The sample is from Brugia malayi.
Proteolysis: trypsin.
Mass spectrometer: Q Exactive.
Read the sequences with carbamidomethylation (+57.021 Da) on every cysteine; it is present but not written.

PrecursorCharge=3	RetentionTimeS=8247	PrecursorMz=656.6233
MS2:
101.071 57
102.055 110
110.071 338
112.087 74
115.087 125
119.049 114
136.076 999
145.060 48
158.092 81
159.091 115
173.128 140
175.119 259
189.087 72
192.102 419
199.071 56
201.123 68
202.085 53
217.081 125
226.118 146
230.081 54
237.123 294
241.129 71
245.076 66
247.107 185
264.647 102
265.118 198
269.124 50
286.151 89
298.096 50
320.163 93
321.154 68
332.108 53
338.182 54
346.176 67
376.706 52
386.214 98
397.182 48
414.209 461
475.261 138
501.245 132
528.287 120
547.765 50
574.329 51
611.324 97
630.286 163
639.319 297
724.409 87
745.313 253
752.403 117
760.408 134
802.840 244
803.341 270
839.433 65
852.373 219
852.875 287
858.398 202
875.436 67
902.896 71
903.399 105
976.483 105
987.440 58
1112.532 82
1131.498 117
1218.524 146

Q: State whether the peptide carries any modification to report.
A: Modifications to report: none.

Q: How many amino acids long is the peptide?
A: It has 16 residues.

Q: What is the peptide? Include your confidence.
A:
- YTVSEDCHTDWVSNVR: 99%

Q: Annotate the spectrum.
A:
mz,ion
102.06,imm E
110.07,imm H
112.09,imm R-NH3
136.08,imm Y
158.09,y(1)-NH3
159.09,imm W
173.13,internal TV-CO
175.12,y(1)
189.09,internal SE-CO
199.07,internal SE-H2O
201.12,internal TV
217.08,internal SE
237.12,a(2)
245.08,internal ED
247.11,b(2)-H2O
265.12,b(2)
298.10,internal CH
332.11,internal SED
346.18,b(3)-H2O
475.26,y(4)
574.33,y(5)
760.41,y(6)
802.84,y(13)^2
803.34,y(13)^2 M+1
852.37,y(14)^2
852.88,y(14)^2 M+1
875.44,y(7)
902.90,y(15)^2
903.40,y(15)^2 M+1
976.48,y(8)

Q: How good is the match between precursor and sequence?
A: +0.1 ppm, based on a calculated m/z of 656.6233.

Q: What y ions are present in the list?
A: y1, y4, y5, y6, y7, y8, y13, y14 and y15.

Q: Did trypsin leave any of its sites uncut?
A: The peptide contains none.